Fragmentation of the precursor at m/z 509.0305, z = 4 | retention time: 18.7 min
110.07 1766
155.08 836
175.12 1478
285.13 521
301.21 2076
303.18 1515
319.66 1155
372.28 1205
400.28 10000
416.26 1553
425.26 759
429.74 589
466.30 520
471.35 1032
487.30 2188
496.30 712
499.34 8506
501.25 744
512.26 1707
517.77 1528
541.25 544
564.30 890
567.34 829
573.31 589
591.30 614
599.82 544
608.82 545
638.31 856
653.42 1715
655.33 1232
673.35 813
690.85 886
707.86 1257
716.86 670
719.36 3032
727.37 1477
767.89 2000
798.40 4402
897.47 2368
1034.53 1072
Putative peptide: [+229.1629]-AVVPGAGAFHVAC[+57.0215]AAHLR (99%)
Mods: a TMT 6/10/11-plex tag on the N-terminus and carbamidomethylation on C13
Calculated mass: 2032.0992 Da
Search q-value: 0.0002
Precursor neutral mass: 2032.093 Da
Peak annotations:
110.07	imm. H
155.08	int. PG
175.12	y1
285.13	int. FH
301.21	b1
372.28	a2
400.28	b2
425.26	y3
471.35	a3
496.30	y4
499.34	b3
501.25	int. PGAGAF
512.26	y15 3+
517.77	y9 2+
567.34	y5
591.30	y10 2+
653.42	b5
655.33	y12 2+
690.85	y13 2+
719.36	y14 2+
727.37	y6
767.89	y15 2+
798.40	y7
897.47	y8
1034.53	y9

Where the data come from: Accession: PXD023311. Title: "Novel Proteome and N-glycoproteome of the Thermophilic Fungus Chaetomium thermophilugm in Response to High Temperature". Origin (species): Thermochaetoides thermophila. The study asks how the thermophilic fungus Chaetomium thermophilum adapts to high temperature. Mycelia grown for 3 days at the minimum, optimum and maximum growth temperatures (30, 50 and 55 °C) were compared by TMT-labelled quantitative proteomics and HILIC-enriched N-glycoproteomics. Experimental condition: strain: CGMCC 3.17990; material: mycelium; medium: CCM medium; time: 3 days growth; temperature: 30, 50 and 55 °C mixed in one TMT set; fraction: 15. Peptides were generated by digestion with trypsin. MS2 spectra: HCD, acquired on Q Exactive Plus.